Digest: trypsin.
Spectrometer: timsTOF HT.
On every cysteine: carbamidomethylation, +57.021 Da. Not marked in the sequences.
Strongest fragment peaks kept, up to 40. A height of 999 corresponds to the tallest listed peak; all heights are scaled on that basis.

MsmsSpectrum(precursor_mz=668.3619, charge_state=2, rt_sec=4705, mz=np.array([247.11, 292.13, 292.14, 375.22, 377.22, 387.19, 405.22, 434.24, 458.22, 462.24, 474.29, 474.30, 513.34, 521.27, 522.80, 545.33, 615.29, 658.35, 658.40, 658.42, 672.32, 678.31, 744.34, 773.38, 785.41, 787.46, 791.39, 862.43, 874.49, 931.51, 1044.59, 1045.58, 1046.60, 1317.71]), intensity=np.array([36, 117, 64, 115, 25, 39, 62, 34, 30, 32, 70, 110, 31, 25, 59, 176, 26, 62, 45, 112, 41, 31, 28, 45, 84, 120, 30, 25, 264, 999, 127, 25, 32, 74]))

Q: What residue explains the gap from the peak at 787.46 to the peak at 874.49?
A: Subtraction gives 87.03, which matches the residue mass of serine (S) (87.03).

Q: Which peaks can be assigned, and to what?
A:
375.22 y3+
474.30 y4+
545.33 y5+
658.42 y6+
787.46 y7+
874.49 y8+
931.51 y9+
1044.59 y10+
522.80 y10++
292.13 b3+
405.22 b4+
462.24 b5+
678.31 b7+
791.39 b8+
862.43 b9+
773.38 b8-H2O+
377.22 a4+

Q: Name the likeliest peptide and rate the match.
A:
#1 SGFLGSELAVDLK (firm, 99%)

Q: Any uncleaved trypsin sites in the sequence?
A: None.

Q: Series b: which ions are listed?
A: b3, b4, b5, b7, b8 and b9.

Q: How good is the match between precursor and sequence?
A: theoretical_mz=668.3614; error=+0.8 ppm.

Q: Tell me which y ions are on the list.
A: y3, y4, y5, y6, y7, y8, y9 and y10.